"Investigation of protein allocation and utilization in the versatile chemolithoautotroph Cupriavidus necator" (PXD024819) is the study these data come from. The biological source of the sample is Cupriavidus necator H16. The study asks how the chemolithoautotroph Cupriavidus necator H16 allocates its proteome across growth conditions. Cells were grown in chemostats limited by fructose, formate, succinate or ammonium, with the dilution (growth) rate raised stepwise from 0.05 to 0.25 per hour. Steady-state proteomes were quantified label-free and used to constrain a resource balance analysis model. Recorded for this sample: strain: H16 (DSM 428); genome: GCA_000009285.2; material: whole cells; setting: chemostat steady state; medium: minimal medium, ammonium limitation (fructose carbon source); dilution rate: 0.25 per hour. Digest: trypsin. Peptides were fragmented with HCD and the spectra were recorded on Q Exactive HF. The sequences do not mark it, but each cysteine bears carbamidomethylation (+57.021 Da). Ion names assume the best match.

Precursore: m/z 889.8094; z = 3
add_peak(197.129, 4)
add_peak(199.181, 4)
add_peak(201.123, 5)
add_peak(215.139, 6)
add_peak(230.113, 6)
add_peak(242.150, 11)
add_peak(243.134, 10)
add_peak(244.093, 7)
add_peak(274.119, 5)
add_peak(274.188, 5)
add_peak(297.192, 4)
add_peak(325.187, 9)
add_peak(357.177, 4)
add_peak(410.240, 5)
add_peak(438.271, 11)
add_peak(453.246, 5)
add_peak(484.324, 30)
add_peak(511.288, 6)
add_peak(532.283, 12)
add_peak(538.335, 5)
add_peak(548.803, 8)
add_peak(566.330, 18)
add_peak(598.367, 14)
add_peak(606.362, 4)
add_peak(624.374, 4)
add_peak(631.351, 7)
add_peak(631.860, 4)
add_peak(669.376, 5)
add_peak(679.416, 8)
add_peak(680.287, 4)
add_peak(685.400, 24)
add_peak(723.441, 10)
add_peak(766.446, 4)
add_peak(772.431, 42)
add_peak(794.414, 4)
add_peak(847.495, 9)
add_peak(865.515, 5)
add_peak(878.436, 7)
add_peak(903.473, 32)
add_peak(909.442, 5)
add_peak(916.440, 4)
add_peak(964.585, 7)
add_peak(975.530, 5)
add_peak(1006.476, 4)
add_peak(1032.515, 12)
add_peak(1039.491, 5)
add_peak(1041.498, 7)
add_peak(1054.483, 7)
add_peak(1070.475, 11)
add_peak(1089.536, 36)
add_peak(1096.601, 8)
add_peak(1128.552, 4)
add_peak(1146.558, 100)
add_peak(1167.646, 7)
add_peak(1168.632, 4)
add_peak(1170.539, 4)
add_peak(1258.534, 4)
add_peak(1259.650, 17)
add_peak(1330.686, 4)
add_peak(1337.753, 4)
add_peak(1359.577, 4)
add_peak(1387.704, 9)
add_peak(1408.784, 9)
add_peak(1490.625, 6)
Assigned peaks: {"274.188": "y2", "484.324": "y4", "598.367": "y5", "685.400": "y6", "772.431": "y7", "903.473": "y8", "1032.515": "y9", "1089.536": "y10", "1146.558": "y11", "1259.650": "y12", "1330.686": "y13", "1387.704": "y14", "242.150": "b3", "410.240": "b5", "566.330": "b7", "679.416": "b8", "766.446": "b9", "865.515": "b10", "964.585": "b11", "1337.753": "b16", "1408.784": "b17", "1128.552": "y11-H2O", "538.335": "a7", "201.123": "internal LS", "244.093": "internal GGE", "325.187": "internal NPL", "357.177": "internal IGGE", "438.271": "internal PAGVL"}
Match: AGIPAGVLSVVTGSAGAIGGEMSSNPLVR (secure)
Modifications: none
Molecular formula: C114H195N33O38S
Theoretical neutral mass: 2666.4061 Da
Intensity explained: 68%
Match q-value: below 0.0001
Species: Cupriavidus necator
Observed mass: 2666.406 Da